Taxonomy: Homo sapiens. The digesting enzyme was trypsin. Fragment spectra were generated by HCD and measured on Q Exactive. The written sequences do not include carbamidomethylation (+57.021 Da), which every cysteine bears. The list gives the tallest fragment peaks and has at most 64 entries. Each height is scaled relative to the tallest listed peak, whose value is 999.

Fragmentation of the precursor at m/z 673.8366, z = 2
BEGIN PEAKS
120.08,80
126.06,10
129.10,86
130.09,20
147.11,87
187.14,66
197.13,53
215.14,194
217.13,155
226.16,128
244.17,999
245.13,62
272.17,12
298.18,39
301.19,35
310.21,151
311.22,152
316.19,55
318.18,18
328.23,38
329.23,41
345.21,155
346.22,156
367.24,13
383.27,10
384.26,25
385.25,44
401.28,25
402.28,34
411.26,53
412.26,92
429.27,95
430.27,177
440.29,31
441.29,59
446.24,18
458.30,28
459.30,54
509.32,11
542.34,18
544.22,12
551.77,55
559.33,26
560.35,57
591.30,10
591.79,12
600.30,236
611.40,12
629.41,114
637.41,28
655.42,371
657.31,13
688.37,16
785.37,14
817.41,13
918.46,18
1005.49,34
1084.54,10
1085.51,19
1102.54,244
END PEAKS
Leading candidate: FPPSTEELQGNK 99%
Mods: none; Formula: C59H91N15O21; Calculated mass: 1345.6514 Da; Explained intensity: 25%; Residues the ladder does not order: E7-L8, G10-N11
Fragment annotation: {"y10": 1102.54, "y11^2": 600.30, "a2": 217.13, "y1": 147.11, "y1-H2O": 129.10, "imm F": 120.08, "b2": 245.13, "y10^2": 551.77, "y9": 1005.49, "y1-NH3": 130.09, "y10-NH3": 1085.51, "y8": 918.46, "y4": 446.24, "y3": 318.18, "y6": 688.37, "y7": 817.41, "internal PSTEEL": 657.31, "y11-NH3^2": 591.79, "y10-H2O": 1084.54, "y11-H2O^2": 591.30}